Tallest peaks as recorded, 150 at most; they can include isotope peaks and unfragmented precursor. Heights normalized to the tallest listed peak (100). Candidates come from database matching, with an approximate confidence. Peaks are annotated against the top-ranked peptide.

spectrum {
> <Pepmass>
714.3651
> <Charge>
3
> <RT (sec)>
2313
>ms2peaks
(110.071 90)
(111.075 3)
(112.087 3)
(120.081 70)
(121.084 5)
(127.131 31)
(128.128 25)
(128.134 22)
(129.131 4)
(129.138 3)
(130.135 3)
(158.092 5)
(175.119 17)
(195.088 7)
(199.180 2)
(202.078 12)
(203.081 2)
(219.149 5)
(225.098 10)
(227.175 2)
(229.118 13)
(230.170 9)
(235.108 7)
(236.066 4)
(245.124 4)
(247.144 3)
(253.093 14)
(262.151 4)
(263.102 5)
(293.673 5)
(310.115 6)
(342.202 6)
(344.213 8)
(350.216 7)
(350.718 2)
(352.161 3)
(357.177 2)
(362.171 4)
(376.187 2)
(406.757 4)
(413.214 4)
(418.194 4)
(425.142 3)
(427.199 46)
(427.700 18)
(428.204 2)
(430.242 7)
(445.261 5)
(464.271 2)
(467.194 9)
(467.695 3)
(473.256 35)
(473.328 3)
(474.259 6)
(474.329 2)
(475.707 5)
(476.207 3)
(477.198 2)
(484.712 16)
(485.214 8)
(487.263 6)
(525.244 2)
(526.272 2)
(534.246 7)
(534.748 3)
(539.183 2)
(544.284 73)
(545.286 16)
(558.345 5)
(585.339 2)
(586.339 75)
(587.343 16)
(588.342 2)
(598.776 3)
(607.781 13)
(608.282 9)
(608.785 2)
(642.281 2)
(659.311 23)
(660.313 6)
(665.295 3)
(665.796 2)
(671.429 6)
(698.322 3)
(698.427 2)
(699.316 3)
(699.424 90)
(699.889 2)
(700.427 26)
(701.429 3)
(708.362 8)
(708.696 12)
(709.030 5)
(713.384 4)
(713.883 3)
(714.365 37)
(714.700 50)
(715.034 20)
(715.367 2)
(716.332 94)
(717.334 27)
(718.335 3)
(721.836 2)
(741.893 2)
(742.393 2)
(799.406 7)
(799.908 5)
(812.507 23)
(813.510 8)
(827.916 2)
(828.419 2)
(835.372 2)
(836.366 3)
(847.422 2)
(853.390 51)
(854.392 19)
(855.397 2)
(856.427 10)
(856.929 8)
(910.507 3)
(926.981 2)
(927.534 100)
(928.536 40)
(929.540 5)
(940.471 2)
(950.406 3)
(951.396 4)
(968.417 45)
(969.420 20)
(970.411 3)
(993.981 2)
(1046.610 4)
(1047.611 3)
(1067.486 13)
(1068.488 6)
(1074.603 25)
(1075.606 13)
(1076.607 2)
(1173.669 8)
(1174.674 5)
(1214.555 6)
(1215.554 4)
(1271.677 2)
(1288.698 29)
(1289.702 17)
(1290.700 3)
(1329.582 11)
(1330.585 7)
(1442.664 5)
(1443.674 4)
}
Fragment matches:
110.071,H immonium
111.075,H immonium M+1
112.087,R-NH3 immonium
120.081,F immonium
121.084,F immonium M+1
127.131,tag reporter
128.128,tag reporter
128.134,tag reporter
129.131,tag reporter
129.138,tag reporter
130.135,tag reporter
158.092,y1-NH3
175.119,y1
195.088,HG internal
199.180,LI-CO internal
219.149,FV-CO internal
225.098,DH-CO internal
227.175,LI internal
229.118,ID internal
230.170,whole tag
235.108,DF-CO internal
245.124,y2-NH3
247.144,FV internal
253.093,DH internal
262.151,y2
263.102,DF internal
310.115,DHG internal
342.202,IID internal
344.213,b1
352.161,VDH internal
362.171,DFV internal
376.187,IDF internal
413.214,y4-NH3
418.194,y9-H2O^2
425.142,DHGD internal
427.199,y9^2
427.700,y9^2 M+1
428.204,y9^2 M+2
430.242,y4
445.261,a2
473.256,b2
474.259,b2 M+1
475.707,y10-H2O^2
476.207,y10-H2O^2 M+1
477.198,DFVD internal
484.712,y10^2
485.214,y10^2 M+1
487.263,y5
525.244,y11-H2O^2
526.272,y6-H2O
534.246,y11^2
534.748,y11^2 M+1
544.284,y6
545.286,y6 M+1
558.345,a3
586.339,b3
587.343,b3 M+1
588.342,b3 M+2
598.776,y12-H2O^2
607.781,y12^2
608.282,y12^2 M+1
608.785,y12^2 M+2
642.281,y7-NH3
659.311,y7
660.313,y7 M+1
665.295,y13^2
665.796,y13^2 M+1
671.429,a4
698.322,y8-H2O
699.424,b4
700.427,b4 M+1
701.429,b4 M+2
708.362,parent-H2O^3
708.696,parent-NH3^3
709.030,parent-NH3^3 M+1
714.365,parent^3
714.700,parent^3 M+1
715.034,parent^3 M+2
715.367,parent^3 M+3
716.332,y8
717.334,y8 M+1
718.335,y8 M+2
721.836,y14^2
741.893,b11^2
742.393,b11^2 M+1
799.406,b12^2
799.908,b12^2 M+1
812.507,b5
813.510,b5 M+1
827.916,b13^2
828.419,b13^2 M+1
836.366,y9-NH3
847.422,b14-H2O^2
853.390,y9
854.392,y9 M+1
855.397,y9 M+2
856.427,b14^2
856.929,b14^2 M+1
910.507,b6-NH3
927.534,b6
928.536,b6 M+1
929.540,b6 M+2
940.471,b16^2
950.406,y10-H2O
951.396,y10-NH3
968.417,y10
969.420,y10 M+1
1046.610,a7
1047.611,a7 M+1
1067.486,y11
1068.488,y11 M+1
1074.603,b7
1075.606,b7 M+1
1076.607,b7 M+2
1173.669,b8
1174.674,b8 M+1
1214.555,y12
1215.554,y12 M+1
1271.677,b9-NH3
1288.698,b9
1289.702,b9 M+1
1290.700,b9 M+2
1329.582,y13
1330.585,y13 M+1
1442.664,y14
1443.674,y14 M+1
Peptide candidates:
1) [TMT6plex]-NELIIDFVDHGDGGPASR (prob. 0.99)
Calculated monoisotopic mass: 2140.0752 Da; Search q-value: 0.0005; Protein match: Siderophore-interacting protein (EU348_09345, A0A411DLY3); Stretches of unproven order: P15-A16

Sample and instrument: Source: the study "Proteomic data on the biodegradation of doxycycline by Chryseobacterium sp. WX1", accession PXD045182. The biological material was derived from Chryseobacterium sp. P567. Sample conditions: strain: WX1; material: cells; time: 24 h; medium: doxycycline degradation medium. The sample was digested using trypsin. Fragmentation by HCD; spectra measured on Orbitrap Exploris 480.